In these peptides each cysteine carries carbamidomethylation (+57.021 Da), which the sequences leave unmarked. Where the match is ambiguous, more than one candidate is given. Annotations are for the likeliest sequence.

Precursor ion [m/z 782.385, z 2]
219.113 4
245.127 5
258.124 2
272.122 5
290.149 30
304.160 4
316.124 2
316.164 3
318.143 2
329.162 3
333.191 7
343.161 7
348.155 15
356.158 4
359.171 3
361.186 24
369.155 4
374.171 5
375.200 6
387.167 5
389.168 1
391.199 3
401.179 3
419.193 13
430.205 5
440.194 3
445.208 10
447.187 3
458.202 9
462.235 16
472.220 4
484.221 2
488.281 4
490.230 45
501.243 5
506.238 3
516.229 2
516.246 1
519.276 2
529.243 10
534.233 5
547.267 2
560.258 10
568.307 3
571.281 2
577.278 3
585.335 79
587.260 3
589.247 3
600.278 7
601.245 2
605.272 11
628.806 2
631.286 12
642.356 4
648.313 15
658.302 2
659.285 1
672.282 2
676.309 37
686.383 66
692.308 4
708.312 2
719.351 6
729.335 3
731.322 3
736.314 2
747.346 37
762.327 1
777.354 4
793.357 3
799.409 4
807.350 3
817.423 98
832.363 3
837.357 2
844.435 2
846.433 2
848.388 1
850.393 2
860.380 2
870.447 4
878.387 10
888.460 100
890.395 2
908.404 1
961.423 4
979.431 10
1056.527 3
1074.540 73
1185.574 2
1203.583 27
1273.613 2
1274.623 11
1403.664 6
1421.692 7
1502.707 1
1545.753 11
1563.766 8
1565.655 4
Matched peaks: y2 +ER at 304.160 | y3 +A at 375.200 | y4 +L at 488.281 | y5 +P at 585.335 | y6 +T at 686.383 | y7 +M at 817.423 | y8 +A at 888.460 | y9 +W at 1074.540 | y10 +E at 1203.583 | y11 +A at 1274.623 | y12 +F at 1421.692 | b3 +AAF at 290.149 | b4 +A at 361.186 | b5 +E at 490.230 | b6 +W at 676.309 | b7 +A at 747.346 | b8 +M at 878.387 | b9 +T at 979.431 | y5-NH3 at 568.307 | y7-H2O at 799.409 | y8-H2O at 870.447 | y9-H2O at 1056.527 | y10-H2O at 1185.574 | y11-H2O^2+ at 628.806 | b5-H2O at 472.220 | b6-H2O at 658.302 | b7-H2O at 729.335 | b8-H2O at 860.380 | b9-H2O at 961.423 | a4 at 333.191 | a5 at 462.235 | a6 at 648.313 | a7 at 719.351 | a8 at 850.393 | precursor at 1563.766 | int AF at 219.113 | int WA at 258.124 | int FAE at 348.155 | int AEW-H2O at 369.155 | int AEW at 387.167 | int AFAE at 419.193 | int AEWA at 458.202 | int FAEW at 534.233
Matches:
1. AAFAEWAMTPLAER [secure]
Modifications: none
Protein: N-succinylglutamate 5-semialdehyde dehydrogenase 1 (astD1, Q9AAL5)
Residues: 37-50
Protein's organism: Caulobacter vibrioides
Precursor neutral mass: 1562.755 Da

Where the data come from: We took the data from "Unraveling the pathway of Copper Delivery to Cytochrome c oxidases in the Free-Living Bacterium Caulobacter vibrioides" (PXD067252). Sample from Caulobacter vibrioides NA1000. Recorded for this sample: strain: NA1000; material: whole cells. Protease for the digest: trypsin. MS/MS acquired on timsTOF Pro.